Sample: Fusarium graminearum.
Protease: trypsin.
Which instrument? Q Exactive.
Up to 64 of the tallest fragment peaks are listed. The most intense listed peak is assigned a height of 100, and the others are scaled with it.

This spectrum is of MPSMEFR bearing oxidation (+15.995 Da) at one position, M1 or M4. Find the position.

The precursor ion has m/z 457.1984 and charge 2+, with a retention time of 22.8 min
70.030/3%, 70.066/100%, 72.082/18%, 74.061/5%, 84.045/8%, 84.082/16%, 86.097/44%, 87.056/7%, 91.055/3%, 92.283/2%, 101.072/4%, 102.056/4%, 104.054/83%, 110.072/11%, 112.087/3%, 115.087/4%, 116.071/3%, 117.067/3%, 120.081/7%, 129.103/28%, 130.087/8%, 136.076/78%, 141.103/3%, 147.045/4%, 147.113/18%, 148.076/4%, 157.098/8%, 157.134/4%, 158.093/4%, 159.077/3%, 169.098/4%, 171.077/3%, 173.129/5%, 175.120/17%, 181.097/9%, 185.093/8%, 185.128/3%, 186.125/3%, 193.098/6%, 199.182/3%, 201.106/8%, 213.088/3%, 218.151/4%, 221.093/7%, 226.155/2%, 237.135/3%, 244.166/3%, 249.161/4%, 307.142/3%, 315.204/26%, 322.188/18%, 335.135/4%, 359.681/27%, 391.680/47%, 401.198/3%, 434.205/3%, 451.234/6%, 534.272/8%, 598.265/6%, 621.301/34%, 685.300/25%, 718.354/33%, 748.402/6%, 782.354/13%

For y6²⁺ at 391.680, y5 at 685.300 and y6 at 782.354, M4 gives a match and placement on M1 gives none. The modification is assigned to M4: MPSM(ox)EFR.

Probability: 99%
Peak annotations: 70.066 (immonium P) | 84.045 (immonium E-H2O) | 102.056 (immonium E) | 104.054 (immonium M) | 112.087 (immonium R-NH3) | 120.081 (immonium F) | 158.093 (y1-NH3) | 175.120 (y1) | 201.106 (a2) | 322.188 (y2) | 359.681 (y6-CH4SO²⁺) | 391.680 (y6²⁺) | 434.205 (y3-NH3) | 451.234 (y3) | 534.272 (y4-CH4SO) | 598.265 (y4) | 621.301 (y5-CH4SO) | 685.300 (y5) | 718.354 (y6-CH4SO) | 782.354 (y6)